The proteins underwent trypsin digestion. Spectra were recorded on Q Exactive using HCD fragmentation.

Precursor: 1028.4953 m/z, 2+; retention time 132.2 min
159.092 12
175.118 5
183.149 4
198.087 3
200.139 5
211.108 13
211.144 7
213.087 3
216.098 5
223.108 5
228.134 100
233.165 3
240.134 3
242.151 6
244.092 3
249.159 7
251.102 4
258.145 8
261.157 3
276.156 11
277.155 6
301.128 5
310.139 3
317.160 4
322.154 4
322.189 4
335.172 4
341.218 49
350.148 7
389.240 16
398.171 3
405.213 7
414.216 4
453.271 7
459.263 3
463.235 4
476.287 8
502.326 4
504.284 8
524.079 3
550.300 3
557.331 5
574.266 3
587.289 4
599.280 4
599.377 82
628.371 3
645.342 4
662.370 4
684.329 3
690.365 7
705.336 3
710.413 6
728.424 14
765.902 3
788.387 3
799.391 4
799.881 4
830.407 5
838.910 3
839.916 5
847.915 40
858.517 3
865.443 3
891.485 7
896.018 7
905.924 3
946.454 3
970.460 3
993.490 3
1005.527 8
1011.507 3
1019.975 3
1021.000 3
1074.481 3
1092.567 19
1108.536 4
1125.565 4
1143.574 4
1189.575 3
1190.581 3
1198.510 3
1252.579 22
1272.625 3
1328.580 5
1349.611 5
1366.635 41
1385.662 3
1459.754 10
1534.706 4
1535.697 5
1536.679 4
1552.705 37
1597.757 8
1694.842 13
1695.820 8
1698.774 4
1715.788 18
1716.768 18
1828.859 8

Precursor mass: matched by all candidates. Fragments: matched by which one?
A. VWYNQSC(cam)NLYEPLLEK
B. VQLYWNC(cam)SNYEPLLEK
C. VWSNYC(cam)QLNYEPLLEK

Answer: B
Looking at matched b and y ions, we get 7 for A, 18 for B and 8 for C.

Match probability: 99%
Identified fragments:
| m/z | ion |
|---|---|
| 159.092 | W immonium |
| 183.149 | internal PL-28 |
| 200.139 | a2 |
| 211.108 | b2-17 |
| 211.144 | internal PL |
| 228.134 | b2 |
| 242.151 | internal QL |
| 249.159 | internal LY-28 |
| 258.145 | y2-18 |
| 276.156 | y2 |
| 277.155 | internal LY |
| 301.128 | internal WN |
| 322.154 | internal YW-28 |
| 341.218 | b3 |
| 350.148 | internal YW |
| 389.240 | y3 |
| 405.213 | internal QLY |
| 453.271 | internal EPLL |
| 463.235 | internal LYW |
| 476.287 | a4 |
| 502.326 | y4 |
| 504.284 | b4 |
| 599.377 | y5 |
| 662.370 | a5 |
| 690.365 | b5 |
| 710.413 | y6-18 |
| 728.424 | y6 |
| 891.485 | y7 |
| 905.924 | y14-18^2 |
| 970.460 | y15-17^2 |
| 1005.527 | y8 |
| 1019.975 | precursor-17^2 |
| 1092.567 | y9 |
| 1252.579 | y10 |
| 1328.580 | b10 |
| 1349.611 | y11-17 |
| 1366.635 | y11 |
| 1534.706 | y12-18 |
| 1535.697 | y12-17 |
| 1536.679 | b12-18 |
| 1552.705 | y12 |
| 1698.774 | y13-17 |
| 1715.788 | y13 |
| 1828.859 | y14 |